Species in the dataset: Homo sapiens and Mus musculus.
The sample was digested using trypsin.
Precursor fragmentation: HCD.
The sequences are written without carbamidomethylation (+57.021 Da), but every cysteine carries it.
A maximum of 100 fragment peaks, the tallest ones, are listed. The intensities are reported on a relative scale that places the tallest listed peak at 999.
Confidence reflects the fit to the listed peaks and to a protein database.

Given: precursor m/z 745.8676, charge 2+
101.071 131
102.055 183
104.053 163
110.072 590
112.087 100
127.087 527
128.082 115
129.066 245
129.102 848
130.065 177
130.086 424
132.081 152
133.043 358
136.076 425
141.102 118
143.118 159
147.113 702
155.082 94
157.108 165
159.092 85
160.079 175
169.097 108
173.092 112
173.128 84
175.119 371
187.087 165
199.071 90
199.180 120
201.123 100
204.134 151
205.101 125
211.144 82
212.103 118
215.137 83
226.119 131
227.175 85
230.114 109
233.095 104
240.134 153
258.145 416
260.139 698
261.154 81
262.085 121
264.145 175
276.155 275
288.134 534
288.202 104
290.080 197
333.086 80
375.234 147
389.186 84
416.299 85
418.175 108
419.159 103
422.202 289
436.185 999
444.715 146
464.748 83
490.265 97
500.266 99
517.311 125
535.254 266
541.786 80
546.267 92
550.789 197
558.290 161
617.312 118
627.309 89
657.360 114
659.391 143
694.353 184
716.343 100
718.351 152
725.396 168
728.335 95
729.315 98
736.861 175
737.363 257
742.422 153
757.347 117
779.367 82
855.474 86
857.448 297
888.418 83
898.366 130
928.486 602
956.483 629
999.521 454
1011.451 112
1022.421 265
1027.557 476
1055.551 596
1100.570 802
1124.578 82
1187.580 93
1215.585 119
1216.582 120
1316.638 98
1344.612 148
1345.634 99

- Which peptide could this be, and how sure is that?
  RPYEAEPLVCEK - very high, 99%

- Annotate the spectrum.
  E immonium at 102.06 | R-NH3 immonium at 112.09 | y1-H2O at 129.10 | y1-NH3 at 130.09 | C(cam) immonium at 133.04 | Y immonium at 136.08 | y1 at 147.11 | y2-H2O at 258.15 | y2 at 276.16 | y3-H2O at 418.18 | y3-NH3 at 419.16 | b7 2+ at 422.20 | y3 at 436.19 | y4 at 535.25 | b4 at 546.27 | b6-H2O at 728.34 | b6-NH3 at 729.32 | precursor-H2O 2+ at 736.86 | precursor-H2O 2+ M+1 at 737.36 | a8 at 928.49 | b8 at 956.48 | a9 at 1027.56 | b9 at 1055.55 | a10 at 1187.58 | b10 at 1215.59 | b10 M+1 at 1216.58

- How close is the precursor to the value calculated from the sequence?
  Theoretical m/z = 745.8690, thus error = -1.9 ppm.

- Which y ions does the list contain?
  y1, y2, y3 and y4.

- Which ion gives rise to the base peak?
  The identity of the m/z 436.185 peak is y3: the last 3 residues (CEK), charge 1+.

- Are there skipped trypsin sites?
  None were missed.